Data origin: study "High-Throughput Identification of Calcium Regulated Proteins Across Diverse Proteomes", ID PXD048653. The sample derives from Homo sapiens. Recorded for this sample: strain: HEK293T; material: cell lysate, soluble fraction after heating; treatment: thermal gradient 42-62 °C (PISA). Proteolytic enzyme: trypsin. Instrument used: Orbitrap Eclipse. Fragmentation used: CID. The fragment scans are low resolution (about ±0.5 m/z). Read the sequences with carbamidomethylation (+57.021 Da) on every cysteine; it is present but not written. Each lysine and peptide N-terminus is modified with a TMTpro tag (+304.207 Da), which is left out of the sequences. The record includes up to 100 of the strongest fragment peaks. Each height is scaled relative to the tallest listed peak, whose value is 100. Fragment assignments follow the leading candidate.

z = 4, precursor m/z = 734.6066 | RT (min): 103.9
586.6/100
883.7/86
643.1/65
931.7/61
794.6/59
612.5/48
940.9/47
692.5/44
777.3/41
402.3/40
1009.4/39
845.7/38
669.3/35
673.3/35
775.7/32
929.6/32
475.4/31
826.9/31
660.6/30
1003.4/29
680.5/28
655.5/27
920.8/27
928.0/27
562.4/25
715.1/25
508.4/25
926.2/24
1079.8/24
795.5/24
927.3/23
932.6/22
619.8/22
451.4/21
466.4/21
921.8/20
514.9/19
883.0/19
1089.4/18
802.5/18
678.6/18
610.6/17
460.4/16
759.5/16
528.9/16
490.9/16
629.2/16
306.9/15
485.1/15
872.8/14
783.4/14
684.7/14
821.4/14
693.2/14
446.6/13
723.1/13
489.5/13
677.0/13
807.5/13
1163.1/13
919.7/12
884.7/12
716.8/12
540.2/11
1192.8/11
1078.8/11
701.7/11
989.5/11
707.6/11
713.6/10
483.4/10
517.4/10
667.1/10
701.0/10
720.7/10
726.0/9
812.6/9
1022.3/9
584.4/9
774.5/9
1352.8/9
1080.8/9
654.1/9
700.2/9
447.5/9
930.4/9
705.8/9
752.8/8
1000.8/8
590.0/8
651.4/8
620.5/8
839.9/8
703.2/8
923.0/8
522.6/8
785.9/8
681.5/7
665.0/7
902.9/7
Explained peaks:
* 586.6 = b_7++
* 643.1 = b_8++
* 931.7 = y_7 or y_15-H2O++
* 794.6 = y_6
* 612.5 = b_3
* 940.9 = y_15++
* 692.5 = b_9++
* 777.3 = y_12++
* 402.3 = y_3
* 1009.4 = y_16++
* 845.7 = b_18+++
* 669.3 = b_14+++
* 673.3 = y_16+++
* 775.7 = y_18+++
* 929.6 = b_13++
* 475.4 = b_2
* 826.9 = y_13++
* 1003.4 = b_14++
* 680.5 = y_5
* 795.5 = y_6 M+1
* 466.4 = y_7++
* 883.0 = y_14++
* 460.4 = b_5++
* 759.5 = b_4
* 528.9 = b_6++ or b_11+++
* 306.9 = b_3++
* 872.8 = b_12++
* 677.0 = y_10++
* 919.7 = b_5
* 1192.8 = y_9
* 1078.8 = y_8
* 517.4 = y_4
* 681.5 = y_5 M+1
Putative peptide: GIHFCHDLVSLCNFHNYDNLR
Confidence: almost certain
Mods: only the fixed ones | Formula: C123[13C]7H192N36[15N]2O36S2 | Calculated monoisotopic mass: 2934.3978 Da | Error: -0.2 ppm | Share of listed intensity explained: 51% | Bond coverage: 16 of 20 | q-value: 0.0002 | From protein: Glutaminase kidney isoform, mitochondrial (GLS, O94925) | Protein positions: 514-534 | Precursor neutral mass: 2934.397 Da | Order not fixed by the main ion series: G1-I2, S10-L11, N19-R21